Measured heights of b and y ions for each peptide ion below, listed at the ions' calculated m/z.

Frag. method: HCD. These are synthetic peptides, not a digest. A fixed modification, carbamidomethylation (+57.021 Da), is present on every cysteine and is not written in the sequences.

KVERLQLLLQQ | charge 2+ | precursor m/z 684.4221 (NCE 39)
mz:147.076 ab:95 y1
mz:228.171 ab:4 b2
mz:275.135 ab:21 y2
mz:313.703 ab:4 b5++
mz:357.213 ab:3 b3
mz:377.732 ab:33 b6++
mz:388.219 ab:6 y3
mz:434.274 ab:78 b7++
mz:490.816 ab:41 b8++
mz:513.314 ab:27 b4
mz:547.358 ab:5 b9++
mz:626.398 ab:18 b5
mz:754.457 ab:53 b6
mz:867.541 ab:78 b7
mz:980.625 ab:100 b8
mz:1011.631 ab:2 y8
mz:1093.709 ab:53 b9
mz:1140.674 ab:11 y9
mz:1221.768 ab:15 b10
mz:1239.742 ab:7 y10

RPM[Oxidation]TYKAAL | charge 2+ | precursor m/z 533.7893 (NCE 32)
mz:132.102 ab:30 y1
mz:203.139 ab:45 y2
mz:254.161 ab:5 b2
mz:274.176 ab:6 y3
mz:397.205 ab:7 b6++
mz:402.271 ab:6 y4
mz:432.723 ab:100 b7++
mz:468.242 ab:92 b8++
mz:665.308 ab:72 b5
mz:793.403 ab:52 b6
mz:864.440 ab:36 b7
mz:935.477 ab:6 b8

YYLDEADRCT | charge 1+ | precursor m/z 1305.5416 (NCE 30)
mz:280.096 ab:6 y2
mz:327.134 ab:14 b2
mz:436.197 ab:87 y3
mz:440.218 ab:4 b3
mz:551.224 ab:5 y4
mz:555.245 ab:7 b4
mz:622.261 ab:27 y5
mz:684.288 ab:3 b5
mz:751.304 ab:100 y6
mz:755.325 ab:3 b6
mz:866.331 ab:8 y7
mz:870.352 ab:4 b7
mz:979.415 ab:3 y8
mz:1026.453 ab:21 b8
mz:1186.483 ab:11 b9

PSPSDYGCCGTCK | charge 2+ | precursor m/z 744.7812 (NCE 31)
mz:147.113 ab:6 y1
mz:185.092 ab:25 b2
mz:307.143 ab:7 y2
mz:465.213 ab:5 y4
mz:484.204 ab:4 b5
mz:625.243 ab:5 y5
mz:652.739 ab:100 y11++
mz:696.255 ab:12 y12++
mz:785.274 ab:6 y6
mz:842.295 ab:30 y7
mz:1005.359 ab:22 y8
mz:1120.386 ab:14 y9
mz:1207.418 ab:17 y10
mz:1304.470 ab:30 y11
mz:1391.502 ab:7 y12

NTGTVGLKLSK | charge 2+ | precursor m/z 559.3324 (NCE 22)
mz:147.113 ab:17 y1
mz:216.098 ab:68 b2
mz:234.145 ab:17 y2
mz:273.119 ab:6 b3
mz:347.229 ab:17 y3
mz:374.167 ab:29 b4
mz:451.787 ab:45 y9++
mz:473.235 ab:11 b5
mz:475.324 ab:15 y4
mz:502.311 ab:46 y10++
mz:588.408 ab:6 y5
mz:643.341 ab:5 b7
mz:645.429 ab:67 y6
mz:744.498 ab:48 y7
mz:845.545 ab:29 y8
mz:884.520 ab:14 b9
mz:902.567 ab:100 y9
mz:971.552 ab:15 b10

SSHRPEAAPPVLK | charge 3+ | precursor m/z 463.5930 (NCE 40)
mz:147.113 ab:50 y1
mz:175.071 ab:6 b2
mz:234.619 ab:1 b4++
mz:260.197 ab:26 y2
mz:277.189 ab:7 y5++
mz:283.146 ab:2 b5++
mz:312.130 ab:2 b3
mz:347.667 ab:14 b6++
mz:383.186 ab:21 b7++
mz:418.704 ab:100 b8++
mz:456.318 ab:14 y4
mz:467.230 ab:61 b9++
mz:468.231 ab:12 b4
mz:515.757 ab:11 b10++
mz:553.371 ab:21 y5
mz:565.284 ab:3 b5
mz:565.291 ab:3 b11++
mz:607.854 ab:6 y11++
mz:624.408 ab:3 y6
mz:694.327 ab:7 b6
mz:765.364 ab:9 b7
mz:836.401 ab:53 b8
mz:1129.575 ab:2 b11

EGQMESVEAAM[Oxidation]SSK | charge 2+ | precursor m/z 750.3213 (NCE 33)
mz:147.113 ab:9 y1
mz:187.071 ab:6 b2
mz:234.145 ab:13 y2
mz:315.130 ab:100 b3
mz:321.177 ab:33 y3
mz:370.168 ab:7 y7++
mz:446.170 ab:14 b4
mz:468.212 ab:31 y4
mz:539.249 ab:36 y5
mz:575.213 ab:6 b5
mz:610.286 ab:51 y6
mz:662.245 ab:3 b6
mz:739.329 ab:79 y7
mz:761.313 ab:2 b7
mz:838.398 ab:37 y8
mz:890.356 ab:2 b8
mz:925.430 ab:97 y9
mz:1032.430 ab:1 b10
mz:1054.472 ab:59 y10
mz:1185.513 ab:39 y11
mz:1370.593 ab:1 y13

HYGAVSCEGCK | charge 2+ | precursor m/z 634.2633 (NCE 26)
mz:147.113 ab:5 y1
mz:301.130 ab:73 b2
mz:307.143 ab:4 y2
mz:358.151 ab:3 b3
mz:364.165 ab:11 y3
mz:429.188 ab:9 b4
mz:452.685 ab:1 b8++
mz:481.195 ab:1 b9++
mz:493.208 ab:2 y4
mz:528.257 ab:11 b5
mz:565.734 ab:6 y10++
mz:615.289 ab:2 b6
mz:653.238 ab:4 y5
mz:740.270 ab:18 y6
mz:775.319 ab:1 b7
mz:839.339 ab:10 y7
mz:904.362 ab:7 b8
mz:910.376 ab:6 y8
mz:961.383 ab:4 b9
mz:967.397 ab:100 y9
mz:1121.414 ab:5 b10
mz:1130.460 ab:46 y10

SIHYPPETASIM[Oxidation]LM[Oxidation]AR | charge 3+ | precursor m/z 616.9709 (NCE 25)
mz:175.119 ab:5 y1
mz:201.123 ab:10 b2
mz:246.156 ab:9 y2
mz:253.641 ab:1 y4++
mz:299.653 ab:3 b5++
mz:327.159 ab:13 y5++
mz:338.182 ab:13 b3
mz:348.179 ab:6 b6++
mz:383.701 ab:22 y6++
mz:393.191 ab:19 y3
mz:412.701 ab:7 b7++
mz:427.217 ab:20 y7++
mz:462.736 ab:9 y8++
mz:463.224 ab:18 b8++
mz:498.743 ab:14 b9++
mz:501.246 ab:21 b4
mz:506.276 ab:41 y4
mz:513.260 ab:6 y9++
mz:542.259 ab:14 b10++
mz:598.298 ab:7 b5
mz:598.801 ab:2 b11++
mz:626.307 ab:1 y11++
mz:653.311 ab:100 y5
mz:672.319 ab:6 b12++
mz:674.834 ab:7 y12++
mz:728.861 ab:2 b13++
mz:756.365 ab:2 y13++
mz:766.395 ab:28 y6
mz:824.394 ab:19 b7
mz:853.427 ab:44 y7
mz:924.464 ab:11 y8
mz:925.441 ab:13 b8
mz:996.479 ab:13 b9
mz:1025.512 ab:4 y9
mz:1083.510 ab:14 b10
mz:1196.595 ab:3 b11
mz:1343.630 ab:1 b12